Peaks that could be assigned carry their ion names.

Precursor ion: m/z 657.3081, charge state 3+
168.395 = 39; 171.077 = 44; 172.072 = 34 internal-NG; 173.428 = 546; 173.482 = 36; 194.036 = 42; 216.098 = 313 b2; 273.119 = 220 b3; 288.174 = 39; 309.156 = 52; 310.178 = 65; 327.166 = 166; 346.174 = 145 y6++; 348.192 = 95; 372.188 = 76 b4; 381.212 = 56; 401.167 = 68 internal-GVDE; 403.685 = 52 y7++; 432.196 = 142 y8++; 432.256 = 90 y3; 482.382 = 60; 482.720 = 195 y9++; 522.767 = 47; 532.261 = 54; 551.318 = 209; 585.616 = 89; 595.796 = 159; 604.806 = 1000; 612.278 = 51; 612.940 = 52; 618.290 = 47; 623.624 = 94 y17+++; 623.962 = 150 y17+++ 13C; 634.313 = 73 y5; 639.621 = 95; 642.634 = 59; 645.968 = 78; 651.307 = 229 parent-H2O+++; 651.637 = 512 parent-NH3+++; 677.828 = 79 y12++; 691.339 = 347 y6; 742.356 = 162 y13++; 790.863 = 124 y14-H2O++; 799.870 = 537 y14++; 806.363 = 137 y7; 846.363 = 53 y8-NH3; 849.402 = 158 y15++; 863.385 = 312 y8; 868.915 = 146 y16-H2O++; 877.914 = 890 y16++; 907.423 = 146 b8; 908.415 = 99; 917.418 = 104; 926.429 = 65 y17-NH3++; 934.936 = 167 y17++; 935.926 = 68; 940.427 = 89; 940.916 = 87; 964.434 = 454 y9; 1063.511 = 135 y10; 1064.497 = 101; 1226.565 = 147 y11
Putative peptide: TNGVDEKYVTGDGSDREK (very high, 99%)
Chemical formula: C80H128N24O34 | Calculated monoisotopic mass: 1968.9025 Da | Intensity explained: 63% | Backbone bonds with an ion: 14 of 17 | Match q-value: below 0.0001 | Protein's organism: [Clostridium] asparagiforme | Neutral mass: 1968.902 Da

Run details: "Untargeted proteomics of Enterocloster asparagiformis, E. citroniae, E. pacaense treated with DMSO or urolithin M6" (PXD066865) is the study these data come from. The sample was digested using trypsin. The data come from Orbitrap Fusion.